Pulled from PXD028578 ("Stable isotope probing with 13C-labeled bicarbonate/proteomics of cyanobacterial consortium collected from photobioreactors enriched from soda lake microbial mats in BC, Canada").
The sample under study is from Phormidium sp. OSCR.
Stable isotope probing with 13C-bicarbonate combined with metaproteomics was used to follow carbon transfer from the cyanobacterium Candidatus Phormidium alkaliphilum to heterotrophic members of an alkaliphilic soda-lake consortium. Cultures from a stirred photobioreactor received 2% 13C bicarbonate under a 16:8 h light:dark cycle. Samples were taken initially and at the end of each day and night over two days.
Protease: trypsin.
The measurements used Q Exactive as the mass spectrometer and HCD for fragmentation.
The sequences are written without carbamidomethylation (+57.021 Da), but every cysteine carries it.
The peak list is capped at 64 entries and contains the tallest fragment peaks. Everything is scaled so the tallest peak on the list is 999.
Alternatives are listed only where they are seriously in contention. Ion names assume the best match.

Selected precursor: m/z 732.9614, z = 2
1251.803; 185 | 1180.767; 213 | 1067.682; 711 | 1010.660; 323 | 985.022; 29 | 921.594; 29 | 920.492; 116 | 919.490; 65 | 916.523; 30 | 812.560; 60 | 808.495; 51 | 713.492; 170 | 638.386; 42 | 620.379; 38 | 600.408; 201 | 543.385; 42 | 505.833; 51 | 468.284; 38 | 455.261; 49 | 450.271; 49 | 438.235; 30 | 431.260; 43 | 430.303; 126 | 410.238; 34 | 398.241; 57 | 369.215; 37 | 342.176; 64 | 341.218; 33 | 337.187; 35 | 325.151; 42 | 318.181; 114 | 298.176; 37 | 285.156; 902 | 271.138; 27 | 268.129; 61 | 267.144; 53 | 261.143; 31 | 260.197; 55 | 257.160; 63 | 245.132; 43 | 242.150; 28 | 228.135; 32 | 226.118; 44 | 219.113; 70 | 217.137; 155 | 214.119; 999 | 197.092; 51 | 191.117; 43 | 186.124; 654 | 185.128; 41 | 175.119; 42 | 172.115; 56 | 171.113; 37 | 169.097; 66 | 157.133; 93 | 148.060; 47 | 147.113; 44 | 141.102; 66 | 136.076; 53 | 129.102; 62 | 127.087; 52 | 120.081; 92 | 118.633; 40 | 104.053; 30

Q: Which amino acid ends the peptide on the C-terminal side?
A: Lysine, symbol K.

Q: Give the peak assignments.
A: 214.12 b2, 285.16 b3, 1067.68 y11, 186.12 a2, 1010.66 y10, 1180.77 y12, 600.41 y6, 1251.80 y13, 713.49 y7, 430.30 y4, 157.13 int(AI-CO), 257.16 a3, 129.10 y1-H2O, 268.13 b3-NH3, 812.56 y8, 398.24 b4, 260.20 y2, 267.14 b3-H2O, 505.83 y10++, 197.09 b2-NH3, 455.26 b5, 147.11 y1, 543.39 y5, 185.13 int(AI), 468.28 int(PTVIG), 369.22 int(IGPT), 298.18 int(PTV), 171.11 int(VA), 341.22 int(VAIG), 228.14 int(GIG), 438.24 b5-NH3, 242.15 int(AIG)

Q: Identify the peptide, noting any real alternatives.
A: NVAIGPTVIGIGILK - 0.99

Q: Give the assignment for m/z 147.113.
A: The peak at m/z 147.113 is y1: the last residue (K), charge 1+.

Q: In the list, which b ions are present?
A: b2, b3, b4 and b5.

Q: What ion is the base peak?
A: m/z 214.119 = b2; the first 2 residues (NV), charge 1+.

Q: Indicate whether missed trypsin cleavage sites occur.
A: No.